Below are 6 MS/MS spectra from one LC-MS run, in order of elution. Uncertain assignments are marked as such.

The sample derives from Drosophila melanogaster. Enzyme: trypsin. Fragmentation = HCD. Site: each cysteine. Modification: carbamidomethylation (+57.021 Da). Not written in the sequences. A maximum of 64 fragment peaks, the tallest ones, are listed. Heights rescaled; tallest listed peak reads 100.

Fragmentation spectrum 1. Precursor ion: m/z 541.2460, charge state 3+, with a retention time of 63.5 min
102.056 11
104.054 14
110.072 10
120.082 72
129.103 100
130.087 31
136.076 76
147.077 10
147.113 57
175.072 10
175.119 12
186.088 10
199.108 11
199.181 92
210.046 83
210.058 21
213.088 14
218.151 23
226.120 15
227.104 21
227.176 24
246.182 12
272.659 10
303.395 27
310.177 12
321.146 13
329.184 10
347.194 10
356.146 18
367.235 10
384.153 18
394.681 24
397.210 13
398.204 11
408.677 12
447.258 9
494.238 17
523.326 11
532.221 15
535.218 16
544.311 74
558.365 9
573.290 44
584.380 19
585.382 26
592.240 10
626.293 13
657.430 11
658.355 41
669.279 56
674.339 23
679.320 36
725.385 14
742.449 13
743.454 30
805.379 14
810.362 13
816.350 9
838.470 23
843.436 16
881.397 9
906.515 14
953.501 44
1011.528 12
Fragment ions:
147.113	y1 +K
218.151	y2 +A
347.194	y3 +E
573.290	y5 +PE
674.339	y6 +T
805.379	y7 +M
532.221	b4
669.279	b5 +H
816.350	b6 +F
408.677	b6^2
129.103	y1-18
130.087	y1-17
329.184	y3-18
394.681	y7-17^2
356.146	int. PEE
102.056	immonium E
104.054	immonium M
110.072	immonium H
120.082	immonium F
Best candidate: MERDHFMTPEEAK isolated at M+1
ID confidence: confident, 99%
Bond coverage: 8 of 12

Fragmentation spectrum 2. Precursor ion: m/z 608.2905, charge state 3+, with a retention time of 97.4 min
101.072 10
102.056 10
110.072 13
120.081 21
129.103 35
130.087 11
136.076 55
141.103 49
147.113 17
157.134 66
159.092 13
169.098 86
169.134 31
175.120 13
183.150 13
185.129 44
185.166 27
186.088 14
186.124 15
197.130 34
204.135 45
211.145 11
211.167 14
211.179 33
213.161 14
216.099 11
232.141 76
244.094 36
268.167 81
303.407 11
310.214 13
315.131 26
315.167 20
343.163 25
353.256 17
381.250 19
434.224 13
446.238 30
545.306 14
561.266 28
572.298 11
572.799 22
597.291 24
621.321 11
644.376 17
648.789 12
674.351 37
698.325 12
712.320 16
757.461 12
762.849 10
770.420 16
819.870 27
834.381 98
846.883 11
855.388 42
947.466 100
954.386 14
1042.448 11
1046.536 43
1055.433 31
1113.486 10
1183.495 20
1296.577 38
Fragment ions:
147.113	y1 +K
204.135	y2 +G
434.224	y4 +TE
597.291	y5 +Y
954.386	y8 +GYD(+21.98)
1055.433	y9 +T
1183.495	y10 +Q
1296.577	y11 +L
648.789	y11^2
698.325	y12^2 +V
762.849	y13^2 +E
819.870	y14^2 +N
855.388	y15^2 +A
185.129	b2 +IA
129.103	y1-18
130.087	y1-17
186.124	y2-18
315.167	y3-18
846.883	y15-17^2
157.134	a2
315.131	int. ANE
343.163	int. NEV
101.072	immonium Q
102.056	immonium E
136.076	immonium Y
Best candidate: IANEVLQTGYDYTEGK plus a sodium ion in place of a proton (+21.982 Da), site not determined
ID confidence: fairly confident, 90%
Source protein: ATP synthase subunit gamma, mitochondrial (ATPsyngamma, O01666)

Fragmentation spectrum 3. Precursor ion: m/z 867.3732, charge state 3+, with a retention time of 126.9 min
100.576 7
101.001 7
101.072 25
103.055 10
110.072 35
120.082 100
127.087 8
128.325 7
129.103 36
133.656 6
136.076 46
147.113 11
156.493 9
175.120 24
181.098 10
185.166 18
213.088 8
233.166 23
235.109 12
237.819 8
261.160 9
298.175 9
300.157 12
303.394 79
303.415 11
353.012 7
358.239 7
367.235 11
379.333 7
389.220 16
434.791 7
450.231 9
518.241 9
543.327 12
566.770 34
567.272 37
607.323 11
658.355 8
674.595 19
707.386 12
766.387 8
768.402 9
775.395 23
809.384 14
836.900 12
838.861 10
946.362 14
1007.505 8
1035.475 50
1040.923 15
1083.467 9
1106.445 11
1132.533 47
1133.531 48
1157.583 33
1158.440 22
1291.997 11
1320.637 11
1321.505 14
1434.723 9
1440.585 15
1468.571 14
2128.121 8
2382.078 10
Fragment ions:
175.120	y1 +R
607.323	y5
809.384	y7 +SD
1035.475	y9 +PE
518.241	y9^2
1132.533	y10 +P
566.770	y10^2
838.861	y14^2
1040.923	y18^2
1106.445	y19^2 +M
261.160	b2 +FL
389.220	b3 +Q
1158.440	b10
1321.505	b11 +Y
1468.571	b12 +F
233.166	a2
1440.585	a12
213.088	int. DP
101.072	immonium Q
120.082	immonium F
136.076	immonium Y
567.272	y10^2 iso1
1133.531	y10 iso1
Best candidate: FLQMSSDDPDYFPPESDEFGVR with a sodium ion in place of a proton (+21.982 Da) (unlocalised)
ID confidence: fairly confident, 90%
Source protein: 2-oxoglutarate dehydrogenase, mitochondrial (Ogdh1, A8JNU6)

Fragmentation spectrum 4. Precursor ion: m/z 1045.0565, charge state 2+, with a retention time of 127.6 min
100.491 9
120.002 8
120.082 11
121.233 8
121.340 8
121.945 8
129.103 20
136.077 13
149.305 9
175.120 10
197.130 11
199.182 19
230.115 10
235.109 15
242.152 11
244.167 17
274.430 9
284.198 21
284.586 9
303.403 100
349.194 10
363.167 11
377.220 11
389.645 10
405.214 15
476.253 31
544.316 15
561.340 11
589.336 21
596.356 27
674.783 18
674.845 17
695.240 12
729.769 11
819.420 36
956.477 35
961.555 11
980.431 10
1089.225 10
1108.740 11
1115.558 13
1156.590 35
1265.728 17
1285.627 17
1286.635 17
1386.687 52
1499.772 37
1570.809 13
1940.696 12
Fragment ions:
175.120	y1 +R
819.420	y8
956.477	y9 +H
1156.590	y11 +IS
1285.627	y12 +E
1386.687	y13 +T
1499.772	y14 +L
1570.809	y15 +A
284.198	b3 +ILG
589.336	b6 +AYA
199.182	a2
561.340	a6
242.152	int. LGA
363.167	int. GAYA
405.214	int. LGAY
136.077	immonium Y
1286.635	y12 iso1
Best candidate: ILGAYALTEISHGTNALGMR isolated at M+1
ID confidence: fairly confident, 90%
Bond coverage: 9 of 19
Source protein: Acyl-coenzyme A oxidase (Acox3, B7Z028)

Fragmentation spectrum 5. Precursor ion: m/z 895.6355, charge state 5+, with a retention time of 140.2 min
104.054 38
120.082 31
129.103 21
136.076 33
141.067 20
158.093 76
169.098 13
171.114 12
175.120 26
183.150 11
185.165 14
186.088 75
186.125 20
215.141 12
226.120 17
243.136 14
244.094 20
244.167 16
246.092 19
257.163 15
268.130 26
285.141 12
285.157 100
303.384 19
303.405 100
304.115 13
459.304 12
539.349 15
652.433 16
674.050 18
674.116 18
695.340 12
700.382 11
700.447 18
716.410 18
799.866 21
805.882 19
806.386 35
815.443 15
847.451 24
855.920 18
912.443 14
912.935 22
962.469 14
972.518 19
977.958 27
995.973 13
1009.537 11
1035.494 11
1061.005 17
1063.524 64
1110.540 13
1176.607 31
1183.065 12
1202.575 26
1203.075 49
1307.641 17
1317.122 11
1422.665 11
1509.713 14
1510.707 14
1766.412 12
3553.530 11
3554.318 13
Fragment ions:
175.120	y1 +R
459.304	y4 +GVK
716.410	y6 +QE
847.451	y7 +M
962.469	y8 +D
1063.524	y9 +T
1176.607	y10 +I
1307.641	y11 +M
1422.665	y12 +D
1509.713	y13 +S
805.882	y14^2 +T
912.443	y16^2 +NV
977.958	y17^2 +M
186.088	b2 +NA
285.157	b3 +V
1202.575	b22^2
268.130	b3-17
695.340	b7-17
158.093	a2
257.163	a3
171.114	int. AV
215.141	int. IT
243.136	int. LE
244.094	int. EN
246.092	int. MN
304.115	int. TSD
104.054	immonium M
120.082	immonium F
136.076	immonium Y
806.386	y14^2 iso1
1203.075	b22^2 iso1
1510.707	y13 iso1
Best candidate: NAVLENANAYNKPGFHVASYNEIMNVTSDMITDMQEGVKR isolated at M+3
ID confidence: leaning, 75%
Close rivals: NAVLENANAYNKPGFHVASYN(+0.98)EIMNVTSDMITDMQEGVKR isolated at M+2, doubtful, 5%
The 1 Da shift has two readings: isotope or deamidation.

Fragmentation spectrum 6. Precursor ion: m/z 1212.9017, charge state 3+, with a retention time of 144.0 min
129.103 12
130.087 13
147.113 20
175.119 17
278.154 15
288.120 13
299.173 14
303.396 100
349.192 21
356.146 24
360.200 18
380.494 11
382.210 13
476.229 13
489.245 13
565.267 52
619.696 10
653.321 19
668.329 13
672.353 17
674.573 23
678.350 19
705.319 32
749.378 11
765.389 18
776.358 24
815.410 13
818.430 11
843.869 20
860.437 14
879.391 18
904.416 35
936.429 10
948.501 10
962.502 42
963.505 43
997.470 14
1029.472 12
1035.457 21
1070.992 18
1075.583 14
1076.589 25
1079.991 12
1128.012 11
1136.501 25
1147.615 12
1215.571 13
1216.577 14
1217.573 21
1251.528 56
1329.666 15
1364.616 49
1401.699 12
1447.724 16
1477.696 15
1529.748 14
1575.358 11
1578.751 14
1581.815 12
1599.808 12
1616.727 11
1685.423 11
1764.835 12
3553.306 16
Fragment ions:
175.119	y1 +R
360.200	y3 +GQ
489.245	y4 +E
705.319	y6 +SE
776.358	y7 +A
904.416	y8 +Q
1035.457	y9 +M
1136.501	y10 +T
1251.528	y11 +D
1364.616	y12 +L
1477.696	y13 +I
1578.751	y14 +T
1764.835	y15 +W
653.321	b5
997.470	b8 +ACL
843.869	b15^2
879.391	b16^2 +A
1217.573	y22-18^2
288.120	int. GET
Best candidate: RHDMIACLGETTGEDALWTILDTMQASEEGQR isolated at M+2
ID confidence: confident, 99%
Bond coverage: 17 of 31